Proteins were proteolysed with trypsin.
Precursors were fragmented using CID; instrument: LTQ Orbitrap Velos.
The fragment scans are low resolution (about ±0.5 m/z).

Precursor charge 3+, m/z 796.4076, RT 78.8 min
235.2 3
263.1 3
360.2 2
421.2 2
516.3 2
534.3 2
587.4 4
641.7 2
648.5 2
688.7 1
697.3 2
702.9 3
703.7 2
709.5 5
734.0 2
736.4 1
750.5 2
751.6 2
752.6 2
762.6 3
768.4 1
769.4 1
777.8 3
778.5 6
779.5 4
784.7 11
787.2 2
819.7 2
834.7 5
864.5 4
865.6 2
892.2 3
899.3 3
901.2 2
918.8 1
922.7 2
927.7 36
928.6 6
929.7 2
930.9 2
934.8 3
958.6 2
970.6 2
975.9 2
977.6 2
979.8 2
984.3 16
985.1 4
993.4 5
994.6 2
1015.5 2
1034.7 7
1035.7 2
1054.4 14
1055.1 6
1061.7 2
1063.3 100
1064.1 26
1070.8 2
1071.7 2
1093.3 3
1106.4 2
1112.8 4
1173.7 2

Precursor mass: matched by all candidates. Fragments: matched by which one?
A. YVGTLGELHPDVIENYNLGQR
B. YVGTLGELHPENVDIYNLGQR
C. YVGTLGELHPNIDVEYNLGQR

Candidate A.

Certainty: almost certain
Annotated peaks:
ion	m/z
y19(2+)	1063.3
y16(2+)	927.7
y17(2+)	984.3
y19-18(2+)	1054.4
y14(2+)	834.7
y12(2+)	709.5
y8	993.4
y20(2+)	1112.8
y5	587.4
y7	864.5
a2	235.2
y15(2+)	899.3
b14(2+)	762.6
b2	263.1
y6	750.5
b9	970.6
b5-18	516.3
y7 isotope	865.6